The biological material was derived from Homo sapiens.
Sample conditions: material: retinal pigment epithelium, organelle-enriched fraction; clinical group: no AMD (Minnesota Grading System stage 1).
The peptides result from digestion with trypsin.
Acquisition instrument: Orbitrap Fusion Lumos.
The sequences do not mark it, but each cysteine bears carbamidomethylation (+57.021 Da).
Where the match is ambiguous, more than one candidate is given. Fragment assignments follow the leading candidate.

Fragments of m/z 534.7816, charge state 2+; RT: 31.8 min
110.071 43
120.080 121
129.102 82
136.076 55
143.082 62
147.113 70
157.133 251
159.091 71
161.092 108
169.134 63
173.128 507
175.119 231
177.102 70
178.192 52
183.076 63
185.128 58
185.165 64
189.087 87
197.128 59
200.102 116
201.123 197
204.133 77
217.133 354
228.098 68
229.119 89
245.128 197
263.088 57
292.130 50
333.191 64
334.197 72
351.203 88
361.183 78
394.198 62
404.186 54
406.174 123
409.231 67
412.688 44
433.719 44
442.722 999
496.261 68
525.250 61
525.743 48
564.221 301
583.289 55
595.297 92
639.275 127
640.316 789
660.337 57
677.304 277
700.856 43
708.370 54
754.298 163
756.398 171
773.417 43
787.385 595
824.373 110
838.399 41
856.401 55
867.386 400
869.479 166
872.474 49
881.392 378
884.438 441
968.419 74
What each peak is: imm H = 110.071 | imm F = 120.080 | a2 = 157.133 | y1 = 175.119 | b2 = 185.128 | int(PF-CO) = 217.133 | int(PF) = 245.128 | int(FGS) = 292.130 | y7^2 = 394.198 | y3 = 409.231 | y8-H2O^2 = 433.719 | y8^2 = 442.722 | y4 = 496.261 | y5 = 583.289 | y6 = 640.316 | b7 = 660.337 | y7 = 787.385 | y8 = 884.438
Top hit: ALPFGSSPHR [99%]
PTMs: none
Mass error: -2.4 ppm
Bond coverage: 7 of 9
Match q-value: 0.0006
Protein: Osteopetrosis-associated transmembrane protein 1 (OSTM1, Q86WC4)